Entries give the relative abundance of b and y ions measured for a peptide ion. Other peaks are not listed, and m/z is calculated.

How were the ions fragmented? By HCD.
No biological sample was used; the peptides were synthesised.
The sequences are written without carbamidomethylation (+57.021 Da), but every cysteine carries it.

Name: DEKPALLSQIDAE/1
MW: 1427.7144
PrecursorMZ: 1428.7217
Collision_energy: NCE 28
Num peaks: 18
373.172 6 b3
470.225 3 b4
541.262 11 b5
575.267 4 y5
654.346 60 b6
662.299 5 y6
767.430 100 b7
775.383 7 y7
854.462 35 b8
888.467 9 y8
959.504 3 y9
982.520 56 b9
1056.557 94 y10
1095.604 83 b10
1184.652 31 y11
1210.631 81 b11
1281.668 46 b12
1313.695 32 y12

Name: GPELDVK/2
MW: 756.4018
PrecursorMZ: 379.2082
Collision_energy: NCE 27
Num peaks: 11
147.113 32 y1
155.081 41 b2
246.181 100 y2
284.124 18 b3
350.697 41 y6^2
361.208 14 y3
397.208 2 b4
474.292 26 y4
512.235 7 b5
603.335 72 y5
700.388 2 y6

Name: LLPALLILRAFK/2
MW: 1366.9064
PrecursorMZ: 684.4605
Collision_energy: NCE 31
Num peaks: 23
147.113 4 y1
227.175 7 b2
294.181 5 y2
324.228 1 b3
365.218 1 y3
395.265 8 b4
487.331 3 y8^2
508.349 5 b5
521.319 3 y4
522.850 1 y9^2
571.376 100 y10^2
621.433 2 b6
627.918 5 y11^2
634.404 6 y5
734.517 1 b7
747.488 10 y6
860.572 13 y7
973.656 8 y8
1003.703 1 b9
1044.693 4 y9
1074.740 1 b10
1141.746 18 y10
1221.808 1 b11

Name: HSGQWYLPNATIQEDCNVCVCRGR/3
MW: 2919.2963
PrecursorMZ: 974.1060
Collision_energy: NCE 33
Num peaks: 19
175.119 10 y1
225.098 100 b2
232.140 19 y2
282.120 12 b3
410.178 36 b4
590.760 39 y9^2
596.258 24 b5
648.274 10 y10^2
759.321 20 b6
807.371 7 y6
872.405 24 b7
919.409 7 y15^2
1024.957 54 y17^2
1081.499 19 y18^2
1083.501 8 b9
1163.030 21 y19^2
1180.513 17 y9
1256.070 9 y20^2
1348.610 17 y22^2

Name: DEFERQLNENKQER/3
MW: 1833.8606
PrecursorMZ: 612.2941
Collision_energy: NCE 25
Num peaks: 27
175.119 20 y1
245.077 52 b2
280.661 8 y4^2
304.162 4 y2
337.683 35 y5^2
402.204 10 y6^2
403.177 14 b6^2
432.220 26 y3
459.225 16 y7^2
459.719 10 b7^2
515.767 9 y8^2
516.741 11 b8^2
560.315 12 y4
579.797 6 y9^2
581.262 10 b9^2
657.847 26 y10^2
674.358 19 y5
677.289 5 b5
722.369 37 y11^2
795.903 100 y12^2
803.401 14 y6
805.348 17 b6
830.882 21 b13^2
917.444 26 y7
918.432 27 b7
1032.474 9 b8
1161.517 13 b9

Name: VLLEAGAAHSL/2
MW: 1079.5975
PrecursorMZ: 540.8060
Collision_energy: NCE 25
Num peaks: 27
110.071 1 imm(H)
132.102 1 y1
213.160 88 b2
219.134 2 y2
278.148 1 y6^2
313.666 1 y7^2
326.244 21 b3
356.193 7 y3
378.188 1 y8^2
427.230 6 y4
431.743 1 b9^2
434.730 33 y9^2
455.286 13 b4
475.259 2 b10^2
491.272 8 y10^2
498.267 5 y5
526.324 8 b5
555.289 43 y6
583.345 2 b6
626.326 60 y7
654.382 1 b7
725.419 1 b8
755.368 61 y8
862.478 2 b9
868.452 100 y9
949.510 1 b10
981.536 9 y10

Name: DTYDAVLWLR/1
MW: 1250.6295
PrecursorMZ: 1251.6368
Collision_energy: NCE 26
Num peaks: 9
175.119 11 y1
566.209 4 b5
665.278 10 b6
757.472 100 y6
778.362 11 b7
872.499 3 y7
964.441 9 b8
1077.525 6 b9
1136.610 69 y9

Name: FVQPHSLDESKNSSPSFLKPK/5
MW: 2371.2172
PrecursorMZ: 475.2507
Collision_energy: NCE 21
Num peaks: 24
147.113 1 y1
243.176 1 y4^2
244.166 4 y2
247.144 24 b2
316.710 5 y5^2
372.261 3 y3
375.203 1 b3
408.753 13 y7^2
440.582 9 y12^3
452.269 1 y8^2
472.255 6 b4
483.596 3 y13^3
485.345 11 y4
521.939 1 y14^3
552.806 5 y10^2
588.644 5 y16^3
632.413 8 y5
634.330 6 y17^3
660.370 2 y12^2
666.681 100 y18^3
719.445 4 y6
782.404 1 y14^2
816.498 4 y7
882.462 2 y16^2

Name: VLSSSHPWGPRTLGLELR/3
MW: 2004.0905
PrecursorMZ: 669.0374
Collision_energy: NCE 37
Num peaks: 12
175.119 37 y1
213.160 14 b2
288.203 37 y2
556.333 7 y10^2
587.351 2 y5
649.372 6 y11^2
697.899 100 y12^2
766.428 19 y13^2
809.944 14 y14^2
853.460 22 y15^2
896.976 89 y16^2
953.518 16 y17^2

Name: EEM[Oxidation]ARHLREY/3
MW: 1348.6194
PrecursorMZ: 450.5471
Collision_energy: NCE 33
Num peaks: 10
182.081 63 y1
359.188 25 y5^2
437.238 31 y6^2
467.225 28 y3
472.757 100 y7^2
546.274 69 y8^2
580.309 55 y4
584.780 13 b9^2
610.796 42 y9^2
717.368 40 y5